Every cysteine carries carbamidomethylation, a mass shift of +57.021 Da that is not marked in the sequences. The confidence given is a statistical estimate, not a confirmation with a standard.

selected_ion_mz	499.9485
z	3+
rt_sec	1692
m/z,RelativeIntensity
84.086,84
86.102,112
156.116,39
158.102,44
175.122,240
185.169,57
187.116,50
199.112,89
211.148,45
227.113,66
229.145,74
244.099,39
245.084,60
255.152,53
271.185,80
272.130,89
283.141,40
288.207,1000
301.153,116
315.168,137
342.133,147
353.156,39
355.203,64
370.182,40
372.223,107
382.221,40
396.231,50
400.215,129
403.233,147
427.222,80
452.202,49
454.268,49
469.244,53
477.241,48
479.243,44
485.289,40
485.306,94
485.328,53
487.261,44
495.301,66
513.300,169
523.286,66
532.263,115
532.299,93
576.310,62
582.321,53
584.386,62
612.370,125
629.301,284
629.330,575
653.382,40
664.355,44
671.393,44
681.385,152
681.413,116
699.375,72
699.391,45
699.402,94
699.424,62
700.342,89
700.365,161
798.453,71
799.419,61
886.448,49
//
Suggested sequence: KGDALVSVVPEDLR
Reliability: 99%
Alternatives: -
Mods: none | Monoisotopic mass: 1496.8199 Da | Precursor mass error: +2.5 ppm | Share of listed intensity explained: 42% | Bonds covered: 8 of 13 | Source protein: Cadmium, zinc and cobalt-transporting ATPase (cadA, A0A377IRF2) | Taxon: Helicobacter pylori | Precursor neutral mass: 1496.824 Da | Residues the ladder does not order: K1-D3, A4-L5, V6-S7
Annotated peaks:
288.207: y2
629.330: y5
175.122: y1
342.133: PED internal
403.233: y3
315.168: y5²⁺
301.153: b3
532.263: y4
271.185: y2-NH3
671.393: b7
283.141: b3-H2O
485.289: b5
653.382: b7-H2O
244.099: GDA internal

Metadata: Proteins were cut into peptides with trypsin.